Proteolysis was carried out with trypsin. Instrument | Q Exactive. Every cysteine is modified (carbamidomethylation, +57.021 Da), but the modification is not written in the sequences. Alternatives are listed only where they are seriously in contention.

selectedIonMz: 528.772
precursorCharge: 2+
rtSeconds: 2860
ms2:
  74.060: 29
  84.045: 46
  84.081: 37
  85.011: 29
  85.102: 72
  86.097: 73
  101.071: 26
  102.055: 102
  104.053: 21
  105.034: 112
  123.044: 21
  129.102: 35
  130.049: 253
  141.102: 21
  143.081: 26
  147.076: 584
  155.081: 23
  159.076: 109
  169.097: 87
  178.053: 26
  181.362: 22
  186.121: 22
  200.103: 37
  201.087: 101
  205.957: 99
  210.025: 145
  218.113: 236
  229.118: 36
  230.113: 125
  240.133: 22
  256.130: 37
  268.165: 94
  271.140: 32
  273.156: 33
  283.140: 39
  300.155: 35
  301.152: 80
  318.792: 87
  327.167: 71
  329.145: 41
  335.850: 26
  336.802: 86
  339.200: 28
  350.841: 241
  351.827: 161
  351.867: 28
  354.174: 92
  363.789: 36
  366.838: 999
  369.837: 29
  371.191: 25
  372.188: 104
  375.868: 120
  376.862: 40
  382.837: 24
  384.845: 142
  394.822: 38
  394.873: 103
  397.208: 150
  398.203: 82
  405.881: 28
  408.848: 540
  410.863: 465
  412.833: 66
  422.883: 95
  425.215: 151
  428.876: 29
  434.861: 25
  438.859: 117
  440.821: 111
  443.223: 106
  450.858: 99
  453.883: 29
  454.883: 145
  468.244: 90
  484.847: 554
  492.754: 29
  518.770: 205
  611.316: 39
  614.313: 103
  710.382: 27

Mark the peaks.
y1 +Q 147.076 | y2 +A 218.113 | y6 614.313 | b2 +TG 159.076 | b3 +A 230.113 | b4 +A 301.152 | b5 +A 372.188 | b6 +A 443.223 | b8 +PA 611.316 | b9 +V 710.382 | y1-NH3 130.049 | y2-H2O 200.103 | y2-NH3 201.087 | y3-H2O 329.145 | b4-H2O 283.140 | b5-H2O 354.174 | b6-H2O 425.215 | a1 74.060 | a4 273.156 | internal AAP 240.133 | internal PAV 268.165 | internal GAAA 271.140 | internal AVE 300.155 | internal APAV 339.200 | internal AVEA 371.191 | internal PAVE 397.208 | internal PAVEA 468.244 | immonium E-H2O 84.045 | immonium Q 101.071 | immonium E 102.055

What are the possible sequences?
* TGAAAAPAVEAQ [0.99]

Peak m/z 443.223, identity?
Ion: b6. m/z: 443.223. Corresponds to the first 6 residues (TGAAAA), charge 1+.

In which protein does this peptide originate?
40S ribosomal protein S10, putative (Tc00.1047053506679.140, Q4E088, Trypanosoma cruzi), residues 150 to 161.

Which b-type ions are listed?
b2, b3, b4, b5, b6, b8 and b9.